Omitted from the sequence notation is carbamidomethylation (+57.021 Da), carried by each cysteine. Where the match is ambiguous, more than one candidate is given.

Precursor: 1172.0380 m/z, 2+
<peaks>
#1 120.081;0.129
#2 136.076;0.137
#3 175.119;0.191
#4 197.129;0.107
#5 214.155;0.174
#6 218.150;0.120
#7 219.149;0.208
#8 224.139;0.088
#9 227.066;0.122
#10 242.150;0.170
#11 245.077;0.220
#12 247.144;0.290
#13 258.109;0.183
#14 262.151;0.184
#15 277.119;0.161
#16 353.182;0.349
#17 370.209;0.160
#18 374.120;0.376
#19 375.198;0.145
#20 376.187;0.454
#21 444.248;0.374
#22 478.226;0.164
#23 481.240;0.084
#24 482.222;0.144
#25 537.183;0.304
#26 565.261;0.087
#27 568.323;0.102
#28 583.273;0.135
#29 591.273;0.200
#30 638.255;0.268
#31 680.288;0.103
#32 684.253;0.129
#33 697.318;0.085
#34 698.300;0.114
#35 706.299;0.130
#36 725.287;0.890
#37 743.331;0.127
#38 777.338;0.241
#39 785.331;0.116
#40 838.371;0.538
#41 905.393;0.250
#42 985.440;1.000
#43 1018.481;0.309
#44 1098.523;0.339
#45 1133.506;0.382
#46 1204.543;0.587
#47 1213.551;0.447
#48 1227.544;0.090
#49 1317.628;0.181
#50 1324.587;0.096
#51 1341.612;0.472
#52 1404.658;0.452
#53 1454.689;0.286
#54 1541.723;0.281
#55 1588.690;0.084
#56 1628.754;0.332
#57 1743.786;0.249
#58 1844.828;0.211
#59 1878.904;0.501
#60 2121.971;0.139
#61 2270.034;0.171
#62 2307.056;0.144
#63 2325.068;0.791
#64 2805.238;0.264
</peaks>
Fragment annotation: 175.119 is y1+ +R, 262.151 is y2+ +S, 478.226 is y4+ +SE, 638.255 is y5+ +C, 725.287 is y6+ +S, 838.371 is y7+ +L, 985.440 is y8+ +F, 1098.523 is y9+ +I, 1213.551 is y10+ +D, 1341.612 is y11+ +Q, 1454.689 is y12+ +L, 1541.723 is y13+ +S, 1628.754 is y14+ +S, 1743.786 is y15+ +D, 1844.828 is y16+ +T, 242.150 is b2+ +QL, 370.209 is b3+ +Q, 1324.587 is y11-NH3+, 224.139 is b2-H2O+, 353.182 is b3-NH3+, 481.240 is b4-H2O+, 482.222 is b4-NH3+, 583.273 is b5-NH3+, 697.318 is b6-H2O+, 698.300 is b6-NH3+, 785.331 is b7-NH3+, 1227.544 is b11-H2O+, 214.155 is a2+, 258.109 is int QE, 376.187 is int DIF, 120.081 is imm(F)
Assignment: QLQETDSSLQDIFLSCSESR
Confidence in the match: secure
Modified residues: only the fixed ones
Molecular formula: C96H155N27O39S
Monoisotopic mass: 2342.0696 Da
Precursor mass error: -3.5 ppm
Bonds covered: 17 of 19
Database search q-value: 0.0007
Observed mass: 2342.061 Da

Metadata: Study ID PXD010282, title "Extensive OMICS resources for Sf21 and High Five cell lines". Species in the dataset: Spodoptera frugiperda and Trichoplusia ni. Conditions of this sample: strain: Sf21; material: cells; extract: tryptic peptides, high pH reversed-phase prefractionated; method: MaxQuant Andromeda peak list, HCD FTMS. Cleaved with trypsin. The peak lists were processed by MaxQuant, which moves fragments of known charge to their 1+ m/z.